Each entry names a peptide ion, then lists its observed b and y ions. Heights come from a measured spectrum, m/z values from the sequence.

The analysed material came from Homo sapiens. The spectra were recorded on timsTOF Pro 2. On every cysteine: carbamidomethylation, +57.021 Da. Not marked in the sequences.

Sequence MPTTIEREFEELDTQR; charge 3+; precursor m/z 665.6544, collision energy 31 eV
415.215 26 b7^2
479.737 100 b8^2
829.424 11 b7
890.421 33 y7
932.458 23 y15^2
958.466 30 b8
1037.490 24 y8
1105.535 11 b9
1166.532 54 y9

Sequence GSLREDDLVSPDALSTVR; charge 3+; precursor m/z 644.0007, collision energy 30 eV
375.235 17 y3
429.738 100 y8^2
462.267 92 y4
473.254 20 y9^2
522.788 41 y10^2
536.767 41 b10^2
575.351 92 y5
646.388 61 y6
658.315 42 b6
678.326 58 b13^2
761.415 76 y7
773.342 19 b7
858.468 71 y8
886.427 39 b8
945.500 36 y9
985.495 39 b9
1044.568 44 y10
1072.527 69 b10

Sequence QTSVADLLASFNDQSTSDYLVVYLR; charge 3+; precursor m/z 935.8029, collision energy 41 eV
288.203 25 y2
416.214 18 b4
451.266 46 y3
550.335 72 y4
649.403 100 y5
658.348 22 y11^2
715.362 23 b7
762.487 40 y6
828.446 18 b8
899.483 34 b9
925.551 9 y7
1040.578 20 y8
1127.609 11 y9
1228.657 22 y10
1247.627 10 b12
1315.689 10 y11
1443.748 33 y12
1672.818 20 y14

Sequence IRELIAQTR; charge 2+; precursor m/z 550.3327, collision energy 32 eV
270.192 29 b2
399.235 34 b3
404.225 31 y3
475.262 59 y4
512.319 96 b4
588.346 30 y5
625.403 59 b5
696.440 27 b6
701.430 38 y6
824.499 30 b7
830.473 100 y7
925.547 15 b8

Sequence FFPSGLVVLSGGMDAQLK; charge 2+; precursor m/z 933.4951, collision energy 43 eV
392.197 74 b3
649.334 90 b6
819.403 31 y8
906.435 26 y9
1019.519 24 y10
1118.587 100 y11
1217.656 29 y12
1571.846 57 y16

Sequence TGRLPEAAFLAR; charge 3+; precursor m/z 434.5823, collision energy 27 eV
246.156 46 y2
315.178 53 b3
327.682 50 b6^2
359.240 100 y3
428.262 74 b4
472.253 55 b9^2
494.285 22 y9^2
506.309 65 y4
525.314 29 b5
577.346 84 y5
648.383 54 y6
654.357 89 b6
725.394 9 b7
796.431 22 b8
943.500 10 b9

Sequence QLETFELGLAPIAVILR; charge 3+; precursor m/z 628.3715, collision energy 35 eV
472.240 21 b4
500.355 32 y4
571.393 71 y5
619.309 75 b5
781.529 100 y7
1022.672 29 y10

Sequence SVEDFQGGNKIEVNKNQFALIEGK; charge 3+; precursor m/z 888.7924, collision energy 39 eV
204.134 50 y2
316.150 58 b3
333.177 60 y3
431.177 42 b4
446.261 39 y4
531.746 24 b10^2
574.327 31 y10^2
578.246 43 b5
630.382 47 y6
631.349 44 y11^2
680.883 77 y12^2
706.304 26 b6
745.404 70 y13^2
763.326 49 b7
777.451 100 y7
823.413 35 b15^2
865.994 93 y15^2
880.434 11 b16^2
905.509 74 y8
944.463 30 b17^2
980.037 67 y18^2
1017.998 44 b18^2
1019.552 43 y9
1044.066 59 y19^2
1117.600 90 y20^2
1147.647 32 y10
1166.600 30 b21^2
1175.114 28 y21^2
1175.569 57 b11
1231.122 45 b22^2
1239.635 72 y22^2
1403.680 55 b13
1602.885 36 y14

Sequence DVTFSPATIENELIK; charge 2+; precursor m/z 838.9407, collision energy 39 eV
550.251 100 b5
616.366 35 y5
745.409 61 y6
959.541 74 y8
1127.631 14 y10
1214.663 70 y11
1304.600 52 b12
1361.731 35 y12

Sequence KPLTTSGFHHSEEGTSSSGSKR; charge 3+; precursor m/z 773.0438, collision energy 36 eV
339.239 27 b3
447.267 35 y4
541.334 55 b5
553.791 67 b10^2
597.307 63 b11^2
628.366 45 b6
708.363 97 y7
969.515 100 b9
989.946 35 y19^2
995.475 15 y10
1124.518 15 y11

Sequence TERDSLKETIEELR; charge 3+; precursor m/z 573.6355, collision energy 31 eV
417.246 100 y3
530.767 76 b9^2
546.288 53 y4
659.372 15 y5
702.342 78 b6
760.420 15 y6
830.437 16 b7
889.463 31 y7
959.479 15 b8

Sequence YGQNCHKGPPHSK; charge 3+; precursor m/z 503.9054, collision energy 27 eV
234.145 78 y2
444.246 9 y8^2
468.257 19 y4
524.261 58 y9^2
565.309 45 y5
570.256 21 b10^2
581.283 54 y10^2
622.331 60 y6
673.823 100 y12^2
750.426 50 y7
760.283 9 b6
1047.515 39 y9
1161.558 10 y10